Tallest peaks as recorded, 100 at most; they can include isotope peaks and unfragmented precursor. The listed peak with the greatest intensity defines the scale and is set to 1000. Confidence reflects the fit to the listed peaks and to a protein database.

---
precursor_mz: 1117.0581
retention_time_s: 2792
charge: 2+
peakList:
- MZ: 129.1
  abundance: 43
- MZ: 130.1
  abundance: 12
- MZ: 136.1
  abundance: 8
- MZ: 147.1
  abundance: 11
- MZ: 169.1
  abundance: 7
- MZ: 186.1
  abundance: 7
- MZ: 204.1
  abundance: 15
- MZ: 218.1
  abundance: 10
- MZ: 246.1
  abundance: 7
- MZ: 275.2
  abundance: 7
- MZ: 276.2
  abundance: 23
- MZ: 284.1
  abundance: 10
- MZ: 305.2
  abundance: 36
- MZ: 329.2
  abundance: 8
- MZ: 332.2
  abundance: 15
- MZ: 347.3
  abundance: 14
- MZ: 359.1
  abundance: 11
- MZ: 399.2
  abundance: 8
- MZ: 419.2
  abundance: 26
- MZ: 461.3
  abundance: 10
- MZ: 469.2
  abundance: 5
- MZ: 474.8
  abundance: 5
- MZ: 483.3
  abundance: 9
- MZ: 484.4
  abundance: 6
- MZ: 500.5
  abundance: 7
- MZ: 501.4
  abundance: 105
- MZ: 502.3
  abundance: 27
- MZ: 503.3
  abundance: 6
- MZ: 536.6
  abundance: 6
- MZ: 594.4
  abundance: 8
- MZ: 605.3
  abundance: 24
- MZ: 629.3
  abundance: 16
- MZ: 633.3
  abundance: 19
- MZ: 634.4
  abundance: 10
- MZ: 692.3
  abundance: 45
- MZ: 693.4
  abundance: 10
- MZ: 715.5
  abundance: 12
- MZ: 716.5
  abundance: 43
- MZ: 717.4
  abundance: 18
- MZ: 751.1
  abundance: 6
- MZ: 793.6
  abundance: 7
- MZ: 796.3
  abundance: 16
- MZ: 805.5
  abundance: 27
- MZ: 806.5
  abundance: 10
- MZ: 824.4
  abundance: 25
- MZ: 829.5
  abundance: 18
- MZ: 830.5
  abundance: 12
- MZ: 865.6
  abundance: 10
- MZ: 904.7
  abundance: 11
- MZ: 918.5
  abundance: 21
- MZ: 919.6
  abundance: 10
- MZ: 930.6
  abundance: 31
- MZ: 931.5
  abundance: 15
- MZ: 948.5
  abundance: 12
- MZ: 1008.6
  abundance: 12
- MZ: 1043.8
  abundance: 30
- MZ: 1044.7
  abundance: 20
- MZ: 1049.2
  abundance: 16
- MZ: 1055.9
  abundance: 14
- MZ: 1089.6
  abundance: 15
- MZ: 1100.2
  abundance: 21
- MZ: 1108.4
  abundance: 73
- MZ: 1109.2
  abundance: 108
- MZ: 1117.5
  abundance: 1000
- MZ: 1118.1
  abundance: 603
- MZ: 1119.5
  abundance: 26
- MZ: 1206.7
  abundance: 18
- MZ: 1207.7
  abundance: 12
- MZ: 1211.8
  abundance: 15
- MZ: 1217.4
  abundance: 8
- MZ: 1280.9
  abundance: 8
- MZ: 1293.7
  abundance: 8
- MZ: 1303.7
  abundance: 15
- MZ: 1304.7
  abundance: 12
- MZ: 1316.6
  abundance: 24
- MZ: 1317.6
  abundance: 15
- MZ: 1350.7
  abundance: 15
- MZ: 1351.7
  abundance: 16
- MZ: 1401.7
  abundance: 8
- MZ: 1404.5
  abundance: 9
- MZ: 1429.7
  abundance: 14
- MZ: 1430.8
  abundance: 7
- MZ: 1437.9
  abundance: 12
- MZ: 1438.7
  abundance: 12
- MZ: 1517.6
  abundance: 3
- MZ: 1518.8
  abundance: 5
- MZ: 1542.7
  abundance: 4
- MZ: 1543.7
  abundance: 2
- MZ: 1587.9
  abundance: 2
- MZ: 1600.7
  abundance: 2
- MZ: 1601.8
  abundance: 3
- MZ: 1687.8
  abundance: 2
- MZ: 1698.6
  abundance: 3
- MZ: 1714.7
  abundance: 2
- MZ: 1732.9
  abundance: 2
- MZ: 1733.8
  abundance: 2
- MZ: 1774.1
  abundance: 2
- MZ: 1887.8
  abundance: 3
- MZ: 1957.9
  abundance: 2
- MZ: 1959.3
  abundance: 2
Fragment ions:
501.4  y5+
1108.4  prec-H2O++
129.1  y1-H2O+
716.5  y7+
305.2  y3+
930.6  y9+
502.3  y5+ isotope
605.3  a6+
276.2  b2+
633.3  b6+
829.5  y8+
1206.7  y11+
717.4  y7+ isotope
629.3  y6+
796.3  b7+
931.5  y9+ isotope
1303.7  b12+
1350.7  y13+
347.3  b3+
1304.7  b12+ isotope
830.5  y8+ isotope
1437.9  y14+
1207.7  y11+ isotope
1008.6  b19++
1438.7  y14+ isotope
147.1  y1+
461.3  b4+
218.1  y2+
634.4  b6+ isotope
1404.5  b13+
483.3  y5-H2O+
136.1  immonium Y
329.2  b3-H2O+
1293.7  y12+
1733.8  b16+ isotope
1732.9  b16+
1957.9  y19+
Proposed sequence: FKANGDYSGSYLTLSQPVSAK
ID confidence: 99%
Backbone bonds with an ion: 16 of 20
Protein match: Pleckstrin homology-like domain family B member 2 (Phldb2, Q8K1N2)
Residues: 49-69
Species: Mus musculus
Precursor neutral mass: 2232.102 Da

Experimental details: The sample was prepared from Mus musculus. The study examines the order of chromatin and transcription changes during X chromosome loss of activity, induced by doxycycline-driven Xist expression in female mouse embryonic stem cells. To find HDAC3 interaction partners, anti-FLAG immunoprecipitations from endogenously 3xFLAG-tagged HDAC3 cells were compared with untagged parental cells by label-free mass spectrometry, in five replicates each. Experimental condition: strain: TX1072 female embryonic stem cell line or derived clone; material: embryonic stem cell nuclear extract; extract: anti-FLAG immunoprecipitation, on-bead digest. The protease here was trypsin. Acquisition details: instrument Orbitrap Fusion, fragmentation HCD. Low-resolution MS/MS; allow 0.5 m/z on fragment masses.